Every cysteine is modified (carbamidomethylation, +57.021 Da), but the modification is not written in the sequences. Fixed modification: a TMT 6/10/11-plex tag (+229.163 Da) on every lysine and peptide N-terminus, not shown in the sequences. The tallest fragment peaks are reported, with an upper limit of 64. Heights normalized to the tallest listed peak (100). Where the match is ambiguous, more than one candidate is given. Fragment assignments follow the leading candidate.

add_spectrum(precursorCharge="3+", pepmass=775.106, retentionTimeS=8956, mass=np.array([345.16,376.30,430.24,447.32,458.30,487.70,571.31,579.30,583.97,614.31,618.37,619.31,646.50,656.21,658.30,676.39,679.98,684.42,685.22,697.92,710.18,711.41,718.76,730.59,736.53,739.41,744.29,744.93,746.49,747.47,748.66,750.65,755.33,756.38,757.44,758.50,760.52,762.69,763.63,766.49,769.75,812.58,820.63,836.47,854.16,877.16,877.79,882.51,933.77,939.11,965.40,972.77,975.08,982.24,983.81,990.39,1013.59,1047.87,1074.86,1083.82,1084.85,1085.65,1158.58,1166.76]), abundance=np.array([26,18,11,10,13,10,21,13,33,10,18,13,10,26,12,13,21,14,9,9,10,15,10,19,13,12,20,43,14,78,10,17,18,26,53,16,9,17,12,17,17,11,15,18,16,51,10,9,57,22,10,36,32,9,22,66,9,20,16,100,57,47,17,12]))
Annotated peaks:
* 376.30 = y1
* 447.32 = y2
* 618.37 = y4
* 836.47 = y6
* 756.38 = y12++
* 820.63 = y13++
* 877.16 = y14++
* 933.77 = y15++
* 990.39 = y16++
* 345.16 = b1
* 458.30 = b2
* 571.31 = b3
* 684.42 = b4
* 812.58 = b5
* 1013.59 = b7
* 939.11 = b15++
* 430.24 = a2 or y2-NH3
* 747.47 = y5-H2O or y12-H2O++
Top candidate: DIILQSNPLLEAFGNAK and a sodium ion in place of a proton (+21.982 Da), position not fixed by the fragments 0.90
Precursor neutral mass: 2322.296 Da

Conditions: The analysed material came from Homo sapiens. Conditions of this sample: fraction: 5. Digestion enzyme: trypsin. MS2 spectra: CID, acquired on Orbitrap Fusion Lumos. Fragment m/z values are accurate only to about 0.5.